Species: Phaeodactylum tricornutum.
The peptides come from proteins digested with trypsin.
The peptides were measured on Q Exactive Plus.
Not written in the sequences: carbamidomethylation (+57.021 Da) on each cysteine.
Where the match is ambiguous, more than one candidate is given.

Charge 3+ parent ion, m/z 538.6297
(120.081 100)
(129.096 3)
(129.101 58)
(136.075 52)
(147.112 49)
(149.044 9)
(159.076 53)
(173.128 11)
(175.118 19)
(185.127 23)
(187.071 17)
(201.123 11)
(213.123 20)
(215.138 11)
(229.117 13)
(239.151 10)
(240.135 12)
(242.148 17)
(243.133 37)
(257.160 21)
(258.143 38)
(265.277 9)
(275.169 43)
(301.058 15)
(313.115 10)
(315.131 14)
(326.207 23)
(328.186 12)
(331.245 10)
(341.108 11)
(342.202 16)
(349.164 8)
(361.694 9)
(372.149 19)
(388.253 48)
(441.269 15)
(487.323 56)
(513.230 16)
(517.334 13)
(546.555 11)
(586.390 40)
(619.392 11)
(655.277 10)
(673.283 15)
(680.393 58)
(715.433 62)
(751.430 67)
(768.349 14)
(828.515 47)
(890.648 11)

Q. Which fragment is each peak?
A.
147.112,y_1
275.169,y_2
388.253,y_3
487.323,y_4
586.390,y_5
715.433,y_6
828.515,y_7
187.071,b_2
315.131,b_3
372.149,b_4
673.283,b_7
129.101,y_1-H2O
257.160,y_2-H2O
258.143,y_2-NH3
768.349,b_8-H2O
159.076,a_2
173.128,internal SL-CO
201.123,internal SL
215.138,internal LE-CO
229.117,internal EV
242.148,internal LQ
243.133,internal LE
328.186,internal EVV
342.202,internal LEV
441.269,internal LEVV

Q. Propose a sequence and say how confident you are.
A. {"DAQGVDSLLEVVLQK": "99%"}

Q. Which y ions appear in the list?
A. y1, y2, y3, y4, y5, y6 and y7.

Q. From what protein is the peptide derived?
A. Aspartate kinase (PTTT1_LOCUS14574, A0A8J9T2L8), residues 94 to 108.

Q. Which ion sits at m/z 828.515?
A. m/z 828.515 = y_7; the last 7 residues (LEVVLQK), charge 1+.